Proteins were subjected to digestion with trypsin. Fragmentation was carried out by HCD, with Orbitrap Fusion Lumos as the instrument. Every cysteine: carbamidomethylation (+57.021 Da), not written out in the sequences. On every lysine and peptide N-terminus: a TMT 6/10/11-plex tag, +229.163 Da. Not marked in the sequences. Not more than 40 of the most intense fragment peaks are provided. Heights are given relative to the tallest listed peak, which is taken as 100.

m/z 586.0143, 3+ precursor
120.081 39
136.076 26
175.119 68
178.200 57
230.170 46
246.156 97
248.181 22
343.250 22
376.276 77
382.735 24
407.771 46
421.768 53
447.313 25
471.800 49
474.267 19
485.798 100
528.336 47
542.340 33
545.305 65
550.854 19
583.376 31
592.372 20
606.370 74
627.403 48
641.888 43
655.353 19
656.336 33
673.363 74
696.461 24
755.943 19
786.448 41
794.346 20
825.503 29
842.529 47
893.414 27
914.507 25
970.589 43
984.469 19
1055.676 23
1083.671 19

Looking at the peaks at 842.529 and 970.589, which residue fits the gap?
Gap 128.060: glutamine (Q), residue mass 128.059.

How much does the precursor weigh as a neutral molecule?
Multiplying (m/z − 1.00728) by 3 gives a neutral mass of 1755.021 Da.

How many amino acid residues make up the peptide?
The peptide is 13 residues long.

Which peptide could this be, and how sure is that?
RLTLEQLQAVEAR (prob. 0.99)

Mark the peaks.
175.119	y1
230.170	intact tag
246.156	y2
421.768	b5²⁺
474.267	y4
485.798	b6²⁺
542.340	b7²⁺
545.305	y5
583.376	b3-NH3
606.370	b8²⁺
641.888	b9²⁺
655.353	y6-H2O
656.336	y6-NH3
673.363	y6
696.461	b4-NH3
755.943	b11²⁺
786.448	y7
825.503	b5-NH3
842.529	b5
914.507	y8
970.589	b6
1055.676	a7
1083.671	b7

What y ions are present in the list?
y1, y2, y4, y5, y6, y7 and y8.

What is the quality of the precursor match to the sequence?
Since the calculated m/z is 586.0141, the error works out to +0.3 ppm.

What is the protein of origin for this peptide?
U8 snoRNA-decapping enzyme (Nudt16, Q6P3D0), residues 114 to 126.